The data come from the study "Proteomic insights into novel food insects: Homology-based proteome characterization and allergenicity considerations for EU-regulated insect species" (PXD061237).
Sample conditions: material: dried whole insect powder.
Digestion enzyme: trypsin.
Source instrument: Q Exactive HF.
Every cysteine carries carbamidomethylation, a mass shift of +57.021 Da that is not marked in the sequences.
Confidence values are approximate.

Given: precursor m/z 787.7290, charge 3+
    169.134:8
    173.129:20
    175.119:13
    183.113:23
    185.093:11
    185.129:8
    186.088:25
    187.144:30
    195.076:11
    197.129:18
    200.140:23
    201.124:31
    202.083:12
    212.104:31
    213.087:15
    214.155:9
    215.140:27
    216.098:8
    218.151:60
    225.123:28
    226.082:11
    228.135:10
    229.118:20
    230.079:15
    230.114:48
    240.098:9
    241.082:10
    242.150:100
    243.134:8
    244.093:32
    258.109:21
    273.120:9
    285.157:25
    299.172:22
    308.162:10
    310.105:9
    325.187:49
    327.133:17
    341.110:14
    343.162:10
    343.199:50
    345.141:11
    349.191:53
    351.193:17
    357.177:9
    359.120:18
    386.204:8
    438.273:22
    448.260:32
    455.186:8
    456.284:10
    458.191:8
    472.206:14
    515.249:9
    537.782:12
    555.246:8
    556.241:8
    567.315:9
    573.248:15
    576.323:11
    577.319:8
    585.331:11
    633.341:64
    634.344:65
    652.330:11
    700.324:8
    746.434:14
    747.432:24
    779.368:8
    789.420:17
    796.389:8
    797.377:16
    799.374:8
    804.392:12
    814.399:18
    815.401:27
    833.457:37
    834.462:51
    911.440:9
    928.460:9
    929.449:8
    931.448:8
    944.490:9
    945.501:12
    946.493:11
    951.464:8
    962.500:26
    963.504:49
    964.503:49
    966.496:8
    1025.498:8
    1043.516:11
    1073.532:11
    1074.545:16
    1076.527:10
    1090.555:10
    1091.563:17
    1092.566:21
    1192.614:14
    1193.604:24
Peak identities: {"218.151": "y2", "349.191": "y3", "448.260": "y4", "576.323": "y5", "633.341": "y6", "833.457": "y8", "962.500": "y9", "1090.555": "y10", "242.150": "b2", "343.199": "b3", "456.284": "b4", "585.331": "b5", "814.399": "b7", "200.140": "y2-H2O", "201.124": "y2-NH3", "944.490": "y9-H2O", "1073.532": "y10-NH3", "225.123": "b2-NH3", "325.187": "b3-H2O", "438.273": "b4-H2O", "567.315": "b5-H2O", "796.389": "b7-H2O", "797.377": "b7-NH3", "214.155": "a2", "285.157": "int. GQV", "299.172": "int. LGQ", "327.133": "int. DQT-H2O", "341.110": "int. END-H2O", "343.162": "int. NDL", "345.141": "int. DQT", "357.177": "int. IEN", "359.120": "int. END", "386.204": "int. SLGQ", "458.191": "int. NDLD", "472.206": "int. IEND"}
Match: IQTIENDLDQTQESLGQVMAK [99%]
Modifications: none; Formula: C98H165N27O38S; Mass error: +5.2 ppm; Protein: Tropomyosin (P31816)